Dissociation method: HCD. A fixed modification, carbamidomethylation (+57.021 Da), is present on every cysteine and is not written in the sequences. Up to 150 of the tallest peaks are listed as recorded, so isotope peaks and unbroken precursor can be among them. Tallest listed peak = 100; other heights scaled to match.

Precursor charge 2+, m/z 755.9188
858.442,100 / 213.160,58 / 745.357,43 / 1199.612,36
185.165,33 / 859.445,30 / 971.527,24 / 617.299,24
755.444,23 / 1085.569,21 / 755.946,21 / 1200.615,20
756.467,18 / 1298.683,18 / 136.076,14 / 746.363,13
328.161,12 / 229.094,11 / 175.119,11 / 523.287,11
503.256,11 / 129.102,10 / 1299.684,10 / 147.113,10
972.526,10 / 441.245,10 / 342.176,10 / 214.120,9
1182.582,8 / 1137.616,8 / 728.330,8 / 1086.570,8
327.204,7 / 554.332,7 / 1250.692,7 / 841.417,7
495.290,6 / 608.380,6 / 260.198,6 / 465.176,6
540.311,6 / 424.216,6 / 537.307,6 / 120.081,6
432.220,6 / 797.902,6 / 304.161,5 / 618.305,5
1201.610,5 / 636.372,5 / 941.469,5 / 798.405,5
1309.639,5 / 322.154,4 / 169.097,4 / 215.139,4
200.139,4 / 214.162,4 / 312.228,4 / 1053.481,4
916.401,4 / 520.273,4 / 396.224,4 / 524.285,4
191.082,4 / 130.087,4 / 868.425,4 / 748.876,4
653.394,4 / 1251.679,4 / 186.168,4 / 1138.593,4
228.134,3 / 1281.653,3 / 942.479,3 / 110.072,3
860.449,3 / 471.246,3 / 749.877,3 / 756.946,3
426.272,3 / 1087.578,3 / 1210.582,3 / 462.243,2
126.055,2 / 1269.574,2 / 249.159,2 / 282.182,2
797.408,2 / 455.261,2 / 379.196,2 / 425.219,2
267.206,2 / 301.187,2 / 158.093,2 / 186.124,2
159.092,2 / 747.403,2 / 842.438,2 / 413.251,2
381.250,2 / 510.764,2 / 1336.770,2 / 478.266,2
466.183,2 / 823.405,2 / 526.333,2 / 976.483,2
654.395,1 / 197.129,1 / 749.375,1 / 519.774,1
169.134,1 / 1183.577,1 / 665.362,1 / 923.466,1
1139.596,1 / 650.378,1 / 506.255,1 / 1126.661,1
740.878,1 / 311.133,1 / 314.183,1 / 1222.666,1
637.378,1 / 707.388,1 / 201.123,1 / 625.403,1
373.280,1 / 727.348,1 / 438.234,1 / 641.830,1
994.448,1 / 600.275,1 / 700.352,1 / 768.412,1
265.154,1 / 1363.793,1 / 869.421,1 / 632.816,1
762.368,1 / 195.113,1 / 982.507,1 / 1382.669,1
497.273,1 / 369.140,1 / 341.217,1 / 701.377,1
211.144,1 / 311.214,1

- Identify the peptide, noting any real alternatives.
  VLVNNILQNAQER 0.99

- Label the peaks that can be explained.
  y1-17 at 158.093, y1 at 175.119, a2 at 185.165, int. VN-28 at 186.124, a2 iso1 at 186.168, int. NI-28 at 200.139, b2 at 213.160, int. VN at 214.120, b2 iso1 at 214.162, int. NI at 228.134, int. NN at 229.094, y2 at 304.161, b3 at 312.228, int. LVN at 327.204, int. VNN at 328.161, int. NIL at 341.217, int. NNI at 342.176, b4 at 426.272, y3 at 432.220, int. LVNN at 441.245, int. NNIL at 455.261, y4 at 503.256, b5-17 at 523.287, b5 at 540.311, y5-17 at 600.275, y5 at 617.299, y5 iso1 at 618.305, a6 at 625.403, b6-17 at 636.372, b6-17 iso1 at 637.378, b6 at 653.394, b6 iso1 at 654.395, y6-18 at 727.348, y6-17 at 728.330, y6 at 745.357, y6 iso1 at 746.363, prec-17^2+ at 747.403, y7-17 at 841.417, y7 at 858.442, y7 iso1 at 859.445, y7 iso2 at 860.449, y8 at 971.527, y8 iso1 at 972.526, y9 at 1085.569, y9 iso1 at 1086.570, y9 iso2 at 1087.578, y10-17 at 1182.582, y10-17 iso1 at 1183.577, y10 at 1199.612, y10 iso1 at 1200.615, y10 iso2 at 1201.610, y11-17 at 1281.653, y11 at 1298.683, y11 iso1 at 1299.684

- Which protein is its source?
  SNARE-associated protein Snapin (SNAPIN, O95295), residues 93 to 105.

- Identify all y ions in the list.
  y1, y2, y3, y4, y5, y6, y7, y8, y9, y10 and y11.

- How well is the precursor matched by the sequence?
  We calculate m/z 755.9204, so the error is -2.2 ppm.

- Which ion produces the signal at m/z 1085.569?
  m/z 1085.569 = y9; the last 9 residues (NILQNAQER), charge 1+.